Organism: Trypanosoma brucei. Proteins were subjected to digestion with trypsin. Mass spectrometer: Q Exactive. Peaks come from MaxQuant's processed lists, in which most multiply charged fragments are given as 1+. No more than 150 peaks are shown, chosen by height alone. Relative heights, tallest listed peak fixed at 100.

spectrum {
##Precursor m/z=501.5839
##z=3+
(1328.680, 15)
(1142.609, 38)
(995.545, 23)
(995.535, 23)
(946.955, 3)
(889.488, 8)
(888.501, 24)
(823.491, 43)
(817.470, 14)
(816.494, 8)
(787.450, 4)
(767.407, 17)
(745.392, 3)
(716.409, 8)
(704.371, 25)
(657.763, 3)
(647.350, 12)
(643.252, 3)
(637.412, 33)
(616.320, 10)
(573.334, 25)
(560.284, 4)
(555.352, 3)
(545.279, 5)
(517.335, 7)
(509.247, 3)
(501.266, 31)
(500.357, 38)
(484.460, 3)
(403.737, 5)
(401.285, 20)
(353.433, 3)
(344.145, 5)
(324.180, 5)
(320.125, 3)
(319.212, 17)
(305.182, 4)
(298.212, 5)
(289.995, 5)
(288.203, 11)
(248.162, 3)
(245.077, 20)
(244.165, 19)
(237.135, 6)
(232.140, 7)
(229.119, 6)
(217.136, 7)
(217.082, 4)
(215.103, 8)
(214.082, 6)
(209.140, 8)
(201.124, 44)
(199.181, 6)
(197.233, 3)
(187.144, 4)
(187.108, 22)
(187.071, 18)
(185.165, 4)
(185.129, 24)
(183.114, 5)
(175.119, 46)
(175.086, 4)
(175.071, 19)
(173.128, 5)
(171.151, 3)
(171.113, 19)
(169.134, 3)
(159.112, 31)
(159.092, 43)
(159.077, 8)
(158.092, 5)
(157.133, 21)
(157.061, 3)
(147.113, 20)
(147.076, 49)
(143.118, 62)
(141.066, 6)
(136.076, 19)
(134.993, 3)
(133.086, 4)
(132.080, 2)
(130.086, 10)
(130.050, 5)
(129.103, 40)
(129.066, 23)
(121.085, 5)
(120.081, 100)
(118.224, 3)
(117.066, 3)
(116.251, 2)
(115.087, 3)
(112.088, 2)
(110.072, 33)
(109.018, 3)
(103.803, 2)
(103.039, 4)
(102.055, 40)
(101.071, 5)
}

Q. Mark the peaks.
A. 175.119 -> y1 +R; 288.203 -> y2 +L; 401.285 -> y3 +L; 637.412 -> y5 +HV; 319.212 -> y5²⁺; 823.491 -> y6 +W; 995.545 -> y8 +GD; 1142.609 -> y9 +F; 1328.680 -> y11 +GE; 175.071 -> b2 +SS; 158.092 -> y1-NH3; 403.737 -> y6-NH3²⁺; 157.061 -> b2-H2O; 214.082 -> b3-H2O; 147.076 -> a2; 320.125 -> int(FGD); 102.055 -> imm E; 110.072 -> imm H; 112.088 -> imm R-NH3; 120.081 -> imm F; 159.092 -> imm W; 121.085 -> imm F 13C

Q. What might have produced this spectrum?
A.
1) SSGEFGDWHVLLR - high